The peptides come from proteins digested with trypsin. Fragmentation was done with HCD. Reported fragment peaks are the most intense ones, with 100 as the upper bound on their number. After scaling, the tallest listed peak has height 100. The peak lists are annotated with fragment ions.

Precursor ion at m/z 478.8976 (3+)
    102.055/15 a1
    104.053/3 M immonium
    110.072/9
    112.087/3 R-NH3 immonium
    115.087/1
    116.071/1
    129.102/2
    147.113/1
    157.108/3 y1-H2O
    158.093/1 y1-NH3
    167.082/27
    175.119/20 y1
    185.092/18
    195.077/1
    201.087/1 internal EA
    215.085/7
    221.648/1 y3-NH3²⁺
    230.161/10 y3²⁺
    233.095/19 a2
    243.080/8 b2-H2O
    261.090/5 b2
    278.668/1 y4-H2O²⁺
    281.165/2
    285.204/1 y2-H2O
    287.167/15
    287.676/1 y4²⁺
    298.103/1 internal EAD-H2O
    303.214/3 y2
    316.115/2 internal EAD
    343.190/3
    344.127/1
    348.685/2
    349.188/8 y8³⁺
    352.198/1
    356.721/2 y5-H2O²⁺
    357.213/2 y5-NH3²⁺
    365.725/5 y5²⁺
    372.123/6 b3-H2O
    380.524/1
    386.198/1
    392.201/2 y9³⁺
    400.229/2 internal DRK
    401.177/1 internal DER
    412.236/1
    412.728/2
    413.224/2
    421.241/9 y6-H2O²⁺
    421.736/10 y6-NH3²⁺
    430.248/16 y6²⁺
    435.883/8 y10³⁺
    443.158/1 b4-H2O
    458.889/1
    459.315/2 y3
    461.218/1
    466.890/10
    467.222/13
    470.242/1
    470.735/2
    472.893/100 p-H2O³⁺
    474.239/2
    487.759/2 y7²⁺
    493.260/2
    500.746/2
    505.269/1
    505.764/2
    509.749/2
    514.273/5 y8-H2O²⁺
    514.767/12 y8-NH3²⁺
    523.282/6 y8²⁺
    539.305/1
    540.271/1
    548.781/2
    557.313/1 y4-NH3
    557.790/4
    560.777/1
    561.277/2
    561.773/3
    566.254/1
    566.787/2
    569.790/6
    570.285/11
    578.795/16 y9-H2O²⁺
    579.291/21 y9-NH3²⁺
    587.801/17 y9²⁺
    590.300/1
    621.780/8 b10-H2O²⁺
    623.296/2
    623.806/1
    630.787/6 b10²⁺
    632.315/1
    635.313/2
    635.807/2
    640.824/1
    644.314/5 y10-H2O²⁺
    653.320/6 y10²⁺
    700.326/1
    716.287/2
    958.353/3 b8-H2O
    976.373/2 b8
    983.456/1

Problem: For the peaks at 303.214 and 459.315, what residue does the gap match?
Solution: Measured gap 156.101 versus residue mass 156.101: a match to arginine (R).

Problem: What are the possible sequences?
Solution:
1. EMEADERDRKR [almost certain]